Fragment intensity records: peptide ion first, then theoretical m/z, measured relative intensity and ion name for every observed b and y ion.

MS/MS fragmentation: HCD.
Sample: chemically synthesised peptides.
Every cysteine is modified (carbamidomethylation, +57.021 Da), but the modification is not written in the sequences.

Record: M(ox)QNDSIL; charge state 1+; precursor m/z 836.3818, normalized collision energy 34
245.186; 60 y2
276.101; 999 b2
390.144; 400 b3
505.171; 529 b4
592.203; 430 b5
705.287; 40 b6

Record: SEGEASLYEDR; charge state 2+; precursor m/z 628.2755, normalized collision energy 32
175.119; 200 y1
217.082; 559 b2
274.103; 260 b3
290.146; 160 y2
348.172; 10 y5++
403.146; 90 b4
419.188; 140 y3
474.183; 30 b5
561.215; 10 b6
582.252; 480 y4
695.336; 290 y5
782.368; 739 y6
853.405; 809 y7
982.448; 130 y8
1039.469; 999 y9

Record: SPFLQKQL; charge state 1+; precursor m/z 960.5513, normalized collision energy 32
185.092; 170 b2
260.160; 100 y2
332.160; 999 b3
388.255; 400 y3
445.245; 529 b4
516.314; 130 y4
573.303; 470 b5
629.398; 80 y5
701.398; 270 b6
829.457; 300 b7

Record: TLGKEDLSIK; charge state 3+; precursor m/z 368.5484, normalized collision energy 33
147.113; 999 y1
215.139; 120 b2
260.197; 310 y2
347.229; 400 y3
416.742; 150 y7++
445.253; 300 y8++
460.313; 400 y4
501.795; 70 y9++
575.340; 360 y5
644.325; 30 b6
704.383; 919 y6
832.477; 50 y7
889.499; 170 y8

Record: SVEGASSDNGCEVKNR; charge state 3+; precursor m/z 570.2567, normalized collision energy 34
175.119; 170 y1
187.108; 839 b2
289.162; 370 y2
316.150; 70 b3
373.172; 30 b4
403.203; 30 y6++
417.257; 440 y3
431.714; 150 y7++
444.209; 10 b5
488.735; 549 y8++
516.325; 270 y4
546.249; 400 y9++
589.765; 669 y10++
633.281; 999 y11++
645.368; 230 y5
668.799; 290 y12++
697.310; 869 y13++
761.831; 879 y14++
805.398; 170 y6
862.420; 410 y7
976.463; 350 y8
1091.490; 250 y9
1178.522; 230 y10
1265.554; 120 y11
1336.591; 10 y12

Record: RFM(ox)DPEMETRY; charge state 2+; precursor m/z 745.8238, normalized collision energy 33
182.081; 30 y1
304.177; 20 b2
338.182; 20 y2
439.230; 280 y3
566.239; 390 b4
655.287; 50 b10++
699.313; 110 y5
792.334; 60 b6
923.375; 60 b7
925.408; 999 y7
1040.435; 20 y8
1052.418; 80 b8
1153.465; 20 b9

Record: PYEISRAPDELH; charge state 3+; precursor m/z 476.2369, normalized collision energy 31
156.077; 999 y1
261.123; 140 b2
269.161; 150 y2
305.645; 10 y5++
373.695; 20 b6++
390.166; 110 b3
398.203; 40 y3
462.730; 70 y8++
503.250; 40 b4
515.254; 30 b9++
519.272; 160 y9++
579.775; 70 b10++
583.794; 440 y10++
610.283; 40 y5
636.317; 10 b11++
665.325; 549 y11++
681.320; 20 y6
924.453; 20 y8
1029.500; 20 b9
1037.537; 20 y9
1158.543; 40 b10

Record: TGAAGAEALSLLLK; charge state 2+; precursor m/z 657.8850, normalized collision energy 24
147.113; 110 y1
159.076; 300 b2
230.114; 879 b3
260.197; 130 y2
301.151; 470 b4
358.172; 140 b5
373.281; 100 y3
429.209; 220 b6
479.303; 10 y9++
486.365; 80 y4
507.813; 10 y10++
543.332; 90 y11++
558.252; 130 b7
573.397; 260 y5
578.850; 130 y12++
607.361; 40 y13++
629.289; 90 b8
686.481; 230 y6
742.373; 70 b9
757.518; 420 y7
829.405; 30 b10
886.561; 589 y8
942.489; 20 b11
957.598; 300 y9
1014.619; 999 y10
1055.573; 40 b12
1085.656; 420 y11
1156.694; 60 y12
1168.657; 20 b13
1213.715; 10 y13

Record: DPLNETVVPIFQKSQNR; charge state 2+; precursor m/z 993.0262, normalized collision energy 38
175.119; 50 y1
213.087; 160 b2
289.162; 20 y2
326.171; 140 b3
417.220; 30 y3
440.214; 140 b4
504.252; 90 y4
559.309; 40 y9++
569.257; 100 b5
632.347; 70 y5
670.304; 80 b6
760.406; 50 y6
769.373; 40 b7
907.474; 110 y7
1020.559; 40 y8
1117.611; 999 y9
1216.680; 300 y10
1315.748; 120 y11
1416.796; 130 y12
1545.838; 50 y13
1659.881; 30 y14

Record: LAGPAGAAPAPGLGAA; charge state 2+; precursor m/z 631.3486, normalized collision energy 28
161.092; 170 y2
185.128; 50 b2
218.114; 150 y3
242.150; 30 b3
331.198; 40 y4
339.203; 20 b4
388.219; 10 y5
410.240; 70 b5
467.261; 80 b6
485.272; 999 y6
538.298; 240 b7
556.309; 30 y7
609.336; 390 b8
653.362; 210 y8
706.388; 80 b9
724.399; 80 y9
777.425; 929 b10
931.500; 629 b12
1044.584; 190 b13
1101.605; 190 b14